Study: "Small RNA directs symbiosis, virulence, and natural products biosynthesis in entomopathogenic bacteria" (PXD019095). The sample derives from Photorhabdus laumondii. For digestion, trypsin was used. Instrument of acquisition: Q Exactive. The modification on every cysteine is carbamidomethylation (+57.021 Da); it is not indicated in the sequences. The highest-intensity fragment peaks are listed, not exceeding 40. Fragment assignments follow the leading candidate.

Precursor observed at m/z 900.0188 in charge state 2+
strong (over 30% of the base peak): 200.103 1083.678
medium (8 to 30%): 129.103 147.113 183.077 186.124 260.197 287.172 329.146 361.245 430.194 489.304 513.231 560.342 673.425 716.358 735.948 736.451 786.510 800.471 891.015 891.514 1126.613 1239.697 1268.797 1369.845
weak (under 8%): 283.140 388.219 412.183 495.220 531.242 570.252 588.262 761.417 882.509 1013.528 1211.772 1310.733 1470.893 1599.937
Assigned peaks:
mz,ion
147.113,y1+
260.197,y2+
361.245,y3+
489.304,y4+
560.342,y5+
673.425,y6+
786.510,y7+
1083.678,y10+
1211.772,y11+
1268.797,y12+
1369.845,y13+
1470.893,y14+
735.948,y14++
1599.937,y15+
800.471,y15++
200.103,b2+
329.146,b3+
430.194,b4+
531.242,b5+
588.262,b6+
716.358,b7+
1013.528,b10+
1126.613,b11+
1239.697,b12+
1310.733,b13+
129.103,y1-H2O+
183.077,b2-NH3+
412.183,b4-H2O+
513.231,b5-H2O+
570.252,b6-H2O+
761.417,b15-H2O++
891.015,p-H2O++
186.124,int(GK)
287.172,int(TGK)
388.219,int(TTGK)
736.451,y14++ M+1
891.514,p-H2O++ M+1
Top hit: AQETTGKPTVILAQTIK
Est. probability: 0.99
Next best: nothing close
Formula: C79H139N21O26
Calculated monoisotopic mass: 1798.0200 Da
Explained intensity: 96%
From protein: Pyruvate dehydrogenase E1 component (aceE, A0A6L9JKQ6)
Position in protein: 377-393
Organism: Photorhabdus laumondii
Residues the ladder does not order: A1-Q2, P8-V10